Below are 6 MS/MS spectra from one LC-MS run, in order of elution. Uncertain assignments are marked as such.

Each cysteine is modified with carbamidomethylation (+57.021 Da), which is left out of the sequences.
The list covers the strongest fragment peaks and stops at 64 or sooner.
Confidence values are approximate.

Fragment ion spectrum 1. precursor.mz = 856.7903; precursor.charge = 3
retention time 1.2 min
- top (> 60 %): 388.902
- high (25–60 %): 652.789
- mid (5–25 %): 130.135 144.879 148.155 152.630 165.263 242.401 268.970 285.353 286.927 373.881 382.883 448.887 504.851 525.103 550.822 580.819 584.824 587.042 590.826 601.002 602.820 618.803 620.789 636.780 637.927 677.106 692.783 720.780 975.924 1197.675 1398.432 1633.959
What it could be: unknown

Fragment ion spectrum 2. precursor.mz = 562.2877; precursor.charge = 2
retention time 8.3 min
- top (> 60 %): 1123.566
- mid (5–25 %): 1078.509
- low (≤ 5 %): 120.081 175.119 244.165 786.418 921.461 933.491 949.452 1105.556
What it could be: no peptide assigned

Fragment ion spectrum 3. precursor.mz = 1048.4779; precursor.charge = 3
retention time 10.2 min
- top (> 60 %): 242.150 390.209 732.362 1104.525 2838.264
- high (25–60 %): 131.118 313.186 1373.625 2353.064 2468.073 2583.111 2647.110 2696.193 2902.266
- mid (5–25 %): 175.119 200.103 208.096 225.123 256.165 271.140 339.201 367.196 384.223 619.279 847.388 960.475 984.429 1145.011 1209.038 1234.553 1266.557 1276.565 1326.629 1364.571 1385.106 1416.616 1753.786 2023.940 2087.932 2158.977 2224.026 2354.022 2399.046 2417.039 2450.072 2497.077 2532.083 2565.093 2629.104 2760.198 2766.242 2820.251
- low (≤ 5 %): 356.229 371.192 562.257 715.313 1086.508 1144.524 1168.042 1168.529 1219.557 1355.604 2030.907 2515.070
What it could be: unidentified

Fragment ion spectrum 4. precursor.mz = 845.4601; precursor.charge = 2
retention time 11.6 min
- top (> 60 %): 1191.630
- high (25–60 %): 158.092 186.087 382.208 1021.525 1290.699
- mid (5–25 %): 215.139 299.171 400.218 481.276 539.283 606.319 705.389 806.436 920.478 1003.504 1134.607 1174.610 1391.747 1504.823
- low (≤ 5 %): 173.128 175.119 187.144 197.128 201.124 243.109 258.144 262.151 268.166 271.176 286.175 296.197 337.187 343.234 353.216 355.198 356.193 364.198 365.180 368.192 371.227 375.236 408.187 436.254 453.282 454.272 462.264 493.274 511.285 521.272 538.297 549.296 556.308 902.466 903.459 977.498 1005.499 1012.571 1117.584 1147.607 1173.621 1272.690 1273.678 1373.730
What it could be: no reliable match

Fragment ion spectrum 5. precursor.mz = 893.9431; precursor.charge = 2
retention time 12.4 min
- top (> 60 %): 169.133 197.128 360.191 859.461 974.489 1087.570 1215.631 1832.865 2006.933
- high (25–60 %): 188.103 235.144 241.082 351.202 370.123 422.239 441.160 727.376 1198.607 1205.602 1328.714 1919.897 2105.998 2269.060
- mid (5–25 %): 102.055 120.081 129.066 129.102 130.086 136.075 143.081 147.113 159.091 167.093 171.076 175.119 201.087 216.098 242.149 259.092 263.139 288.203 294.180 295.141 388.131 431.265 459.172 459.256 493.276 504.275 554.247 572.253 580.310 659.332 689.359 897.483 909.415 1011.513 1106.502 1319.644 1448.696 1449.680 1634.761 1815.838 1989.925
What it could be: no peptide assigned

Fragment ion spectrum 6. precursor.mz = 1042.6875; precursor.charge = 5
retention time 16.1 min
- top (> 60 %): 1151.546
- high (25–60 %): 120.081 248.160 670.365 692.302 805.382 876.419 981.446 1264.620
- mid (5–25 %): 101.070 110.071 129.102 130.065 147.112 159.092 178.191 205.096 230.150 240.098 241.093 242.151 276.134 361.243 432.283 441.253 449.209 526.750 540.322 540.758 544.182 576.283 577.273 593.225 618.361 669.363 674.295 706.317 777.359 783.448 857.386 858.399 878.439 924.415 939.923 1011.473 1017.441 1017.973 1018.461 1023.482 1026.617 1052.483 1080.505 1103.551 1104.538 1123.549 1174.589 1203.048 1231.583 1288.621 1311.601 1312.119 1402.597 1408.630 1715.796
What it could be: unidentified

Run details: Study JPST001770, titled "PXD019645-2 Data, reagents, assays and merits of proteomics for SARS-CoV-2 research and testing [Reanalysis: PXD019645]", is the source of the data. Proteolysis: trypsin. Spectra from Orbitrap Fusion Lumos.